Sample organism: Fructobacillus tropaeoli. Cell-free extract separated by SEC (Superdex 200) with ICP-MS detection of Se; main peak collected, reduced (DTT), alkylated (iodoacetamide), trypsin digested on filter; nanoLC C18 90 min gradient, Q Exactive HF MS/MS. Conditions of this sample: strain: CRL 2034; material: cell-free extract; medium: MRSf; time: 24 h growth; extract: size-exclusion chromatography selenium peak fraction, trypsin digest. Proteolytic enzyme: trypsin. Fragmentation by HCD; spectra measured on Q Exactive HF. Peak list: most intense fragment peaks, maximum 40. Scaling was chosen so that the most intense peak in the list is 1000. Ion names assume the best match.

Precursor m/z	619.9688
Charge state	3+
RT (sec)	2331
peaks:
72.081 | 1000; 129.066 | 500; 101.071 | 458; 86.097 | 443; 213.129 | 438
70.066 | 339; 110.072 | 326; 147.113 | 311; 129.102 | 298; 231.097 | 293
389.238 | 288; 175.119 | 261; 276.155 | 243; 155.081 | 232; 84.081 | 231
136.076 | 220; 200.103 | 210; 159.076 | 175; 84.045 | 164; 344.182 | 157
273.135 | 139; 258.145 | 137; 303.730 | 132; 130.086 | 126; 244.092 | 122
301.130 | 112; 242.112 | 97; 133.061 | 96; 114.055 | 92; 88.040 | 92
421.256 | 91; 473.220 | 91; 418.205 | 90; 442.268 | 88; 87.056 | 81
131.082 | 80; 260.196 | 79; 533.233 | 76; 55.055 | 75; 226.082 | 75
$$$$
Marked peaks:
- 175.119: y_1 +R
- 418.205: y_3 +QD
- 533.233: y_4 +D
- 442.268: b_4
- 72.081: imm V
- 84.045: imm E-H2O
- 84.081: imm K-NH3
- 86.097: imm L/I
- 87.056: imm N
- 88.040: imm D
- 101.071: imm Q
Leading candidate: KAELANQVVDQEDQDR
Conf.: 90%
Monoisotopic mass: 1856.8864 Da; Precursor error: -1.0 ppm; Matched intensity: 35%; Backbone bonds with an ion: 4 of 15; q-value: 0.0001; Residues whose order the peaks leave open: K1-L4, A5-E12, Q14-D15